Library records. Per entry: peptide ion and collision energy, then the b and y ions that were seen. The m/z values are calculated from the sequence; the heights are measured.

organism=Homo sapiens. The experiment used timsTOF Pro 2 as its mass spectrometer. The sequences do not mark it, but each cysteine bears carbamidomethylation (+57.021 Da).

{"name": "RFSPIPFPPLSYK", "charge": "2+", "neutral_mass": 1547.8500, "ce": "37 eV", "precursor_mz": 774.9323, "mass": [391.2088, 397.2082, 488.2616, 601.3456, 607.3450, 704.3978, 845.4669, 851.4662, 942.5196, 948.5189, 1152.6564, 1239.6885, 1392.7562, 1402.7518], "RelativeIntensity": [92, 100, 88, 20, 51, 90, 98, 41, 90, 20, 43, 47, 47, 43], "ion": ["b3", "y3", "b4", "b5", "y5", "y6", "b7", "y7", "b8", "y8", "b10", "b11", "y12", "b12"]}

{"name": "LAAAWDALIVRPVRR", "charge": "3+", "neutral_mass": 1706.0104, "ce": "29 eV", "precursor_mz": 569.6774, "mass": [327.2027, 513.2820, 527.3412, 540.3616, 597.8751, 628.3090, 690.9148, 726.4333, 761.9519, 797.4705], "RelativeIntensity": [100, 63, 18, 42, 82, 37, 95, 35, 70, 22], "ion": ["b4", "b5", "y4", "y9++", "y10++", "b6", "y11++", "y12++", "y13++", "y14++"]}

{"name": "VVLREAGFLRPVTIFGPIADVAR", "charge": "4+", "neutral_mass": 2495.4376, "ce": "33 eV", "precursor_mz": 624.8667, "mass": [345.2245, 460.2514, 531.2885, 644.3726, 719.9301, 741.4254, 776.4721, 878.5170, 985.5829], "RelativeIntensity": [49, 100, 61, 68, 30, 28, 77, 99, 15], "ion": ["y3", "y4", "y5", "y6", "b13++", "y7", "b14++", "b16++", "b9"]}

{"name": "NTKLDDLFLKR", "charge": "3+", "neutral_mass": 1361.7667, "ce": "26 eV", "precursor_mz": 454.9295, "mass": [303.2139, 338.7289, 396.2423, 416.2980, 453.7558, 510.2979, 563.3664, 572.3038, 574.3453, 624.8691, 676.4504, 687.3308, 791.4774, 906.5043, 1019.5884], "RelativeIntensity": [34, 100, 14, 65, 59, 59, 93, 85, 56, 27, 24, 75, 33, 52, 35], "ion": ["y2", "y5++", "y6++", "y3", "y7++", "y8++", "y4", "b5", "y9++", "y10++", "y5", "b6", "y6", "y7", "y8"]}

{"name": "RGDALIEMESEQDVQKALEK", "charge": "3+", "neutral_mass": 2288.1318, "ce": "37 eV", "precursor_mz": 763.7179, "mass": [443.7262, 460.2766, 508.2475, 513.2780, 588.3715, 626.3621, 716.4301, 755.4046, 815.4985, 1015.4877], "RelativeIntensity": [47, 100, 56, 36, 80, 64, 75, 76, 76, 36], "ion": ["b8++", "y4", "b9++", "b5", "y5", "b6", "y6", "b7", "y7", "b9"]}

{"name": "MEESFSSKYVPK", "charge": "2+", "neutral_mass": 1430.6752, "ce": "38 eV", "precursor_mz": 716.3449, "mass": [244.1656, 261.0904, 390.1329, 477.1650, 506.2973, 624.2334, 711.2654, 721.4243, 808.4564, 955.5247, 1042.5568, 1089.4557, 1171.5994, 1188.5242], "RelativeIntensity": [41, 100, 39, 30, 22, 45, 31, 58, 9, 29, 36, 9, 9, 9], "ion": ["y2", "b2", "b3", "b4", "y4", "b5", "b6", "y6", "y7", "y8", "y9", "b9", "y10", "b10"]}